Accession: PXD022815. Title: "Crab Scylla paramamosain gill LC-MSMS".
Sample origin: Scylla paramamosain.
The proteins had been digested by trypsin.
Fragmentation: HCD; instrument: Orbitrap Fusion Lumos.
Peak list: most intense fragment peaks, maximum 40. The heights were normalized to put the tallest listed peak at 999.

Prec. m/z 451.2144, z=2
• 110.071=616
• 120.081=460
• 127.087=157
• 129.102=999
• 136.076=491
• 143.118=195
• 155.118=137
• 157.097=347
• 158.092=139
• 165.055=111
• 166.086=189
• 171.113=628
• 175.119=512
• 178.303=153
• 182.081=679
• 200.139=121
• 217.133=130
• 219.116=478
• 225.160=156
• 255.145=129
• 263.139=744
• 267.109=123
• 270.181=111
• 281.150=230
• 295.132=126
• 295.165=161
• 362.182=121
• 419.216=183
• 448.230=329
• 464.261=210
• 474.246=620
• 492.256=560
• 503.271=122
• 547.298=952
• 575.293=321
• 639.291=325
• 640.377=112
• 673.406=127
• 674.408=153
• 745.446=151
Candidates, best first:
- RFSTM[Oxidation]PF (95%)
Modifications: oxidation on M5; Chemical formula: C41H60N10O11S; Theoretical neutral mass: 900.4164 Da; Precursor error: -2.4 ppm; Intensity explained: 29%; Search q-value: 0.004; Precursor neutral mass: 900.414 Da
Assigned peaks: {"263.14": "y2", "474.25": "b4-H2O", "492.26": "b4", "120.08": "immonium F", "639.29": "b5", "575.29": "b5-CH4SO", "464.26": "a4", "166.09": "y1", "419.22": "parent-CH4SO(2+)"}